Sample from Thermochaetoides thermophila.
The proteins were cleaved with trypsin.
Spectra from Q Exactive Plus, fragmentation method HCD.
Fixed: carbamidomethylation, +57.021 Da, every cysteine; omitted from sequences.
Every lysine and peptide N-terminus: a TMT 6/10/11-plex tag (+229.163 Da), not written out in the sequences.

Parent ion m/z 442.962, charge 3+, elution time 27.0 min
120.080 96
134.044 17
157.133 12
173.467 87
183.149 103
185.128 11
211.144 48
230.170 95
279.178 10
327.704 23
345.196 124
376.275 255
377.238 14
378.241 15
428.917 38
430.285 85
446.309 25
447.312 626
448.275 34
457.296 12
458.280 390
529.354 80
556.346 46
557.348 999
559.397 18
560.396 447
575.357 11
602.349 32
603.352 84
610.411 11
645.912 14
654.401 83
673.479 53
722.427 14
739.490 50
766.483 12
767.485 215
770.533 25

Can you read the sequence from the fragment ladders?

The precursor m/z of 442.962 at charge 3+ translates to a neutral mass of 1325.864 Da.

Stepping through the y ions from the C-terminus, beginning from water plus a proton (19.018):
y1 376.275: +357.257 = K(+229.16)
y2 447.312: +71.037 = A
y3 560.396: +113.084 = L/I
y4 673.479: +113.083 = L/I
y5 770.533: +97.054 = P
Difference between MH+ and the last y ion: 556.34 = unidentified residues

The b ions, taken from the N-terminus, build up from a proton (1.007):
b1 345.196: +344.189 = D with the terminal +229.16
b2 458.280: +113.084 = L/I
b3 557.348: +99.068 = V
b4 654.401: +97.053 = P
b5 767.485: +113.084 = L/I
Last b -> MH+ - H2O (whole peptide): 541.38 = unidentified residues

Spectrum assigned to DLVPIIAK (calc. 1325.869 Da). The ladders do not distinguish L from I.

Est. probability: 0.99
What each peak is: int IA-CO 157.133, int PI-CO 183.149, int IA 185.128, int PI 211.144, tag ion 230.170, b1 345.196, y1 376.275, a2 430.285, y2 447.312, b2 458.280, a3 529.354, b3 557.348, y3 560.396, b4 654.401, y4 673.479, a5 739.490, b5 767.485, y5 770.533